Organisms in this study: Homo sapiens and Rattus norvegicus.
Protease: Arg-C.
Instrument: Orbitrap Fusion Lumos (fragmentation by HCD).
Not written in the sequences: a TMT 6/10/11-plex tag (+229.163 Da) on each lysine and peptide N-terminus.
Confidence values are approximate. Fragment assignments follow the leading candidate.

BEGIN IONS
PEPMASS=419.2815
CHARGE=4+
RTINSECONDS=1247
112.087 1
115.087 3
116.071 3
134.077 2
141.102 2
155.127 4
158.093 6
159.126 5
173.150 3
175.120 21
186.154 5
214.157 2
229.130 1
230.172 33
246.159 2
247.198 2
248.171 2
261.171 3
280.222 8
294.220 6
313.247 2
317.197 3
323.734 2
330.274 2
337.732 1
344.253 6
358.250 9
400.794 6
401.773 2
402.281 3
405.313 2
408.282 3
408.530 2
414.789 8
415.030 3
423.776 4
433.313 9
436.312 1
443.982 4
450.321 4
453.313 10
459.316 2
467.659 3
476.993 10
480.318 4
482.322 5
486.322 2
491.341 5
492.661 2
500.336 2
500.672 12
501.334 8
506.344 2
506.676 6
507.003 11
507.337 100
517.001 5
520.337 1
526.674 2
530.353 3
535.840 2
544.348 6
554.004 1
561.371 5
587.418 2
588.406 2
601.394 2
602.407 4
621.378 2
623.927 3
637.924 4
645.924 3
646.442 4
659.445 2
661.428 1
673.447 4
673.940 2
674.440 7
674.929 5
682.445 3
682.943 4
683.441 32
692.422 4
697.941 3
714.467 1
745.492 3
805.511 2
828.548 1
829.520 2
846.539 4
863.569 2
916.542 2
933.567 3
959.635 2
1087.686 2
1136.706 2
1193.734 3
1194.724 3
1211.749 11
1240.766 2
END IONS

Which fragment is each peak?
175.120 -> y1 +R; 246.159 -> y2 +A; 317.197 -> y3 +A; 337.732 -> y4++ +K; 846.539 -> y6 +AT; 423.776 -> y6++; 959.635 -> y7 +L; 480.318 -> y7++; 1087.686 -> y8 +Q; 544.348 -> y8++; 294.220 -> b1++ +K; 358.250 -> b2++ +Q; 414.789 -> b3++ +L; 453.313 -> b6+++ +ATK; 476.993 -> b7+++ +A; 500.672 -> b8+++ +A; 158.093 -> y1-NH3; 229.130 -> y2-NH3; 829.520 -> y6-NH3; 535.840 -> y8-NH3++; 415.030 -> p-NH3++++; 530.353 -> ATK internal; 601.394 -> ATKA internal; 112.087 -> immonium R-NH3; 230.172 -> cleaved tag

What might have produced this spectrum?
KQLATKAAR, 99%

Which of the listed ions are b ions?
b1, b2, b3, b6, b7 and b8.

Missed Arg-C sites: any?
Zero.

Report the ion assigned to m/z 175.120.
The peak at m/z 175.120 is the ion y1, which here means the last residue (R), charge 1+.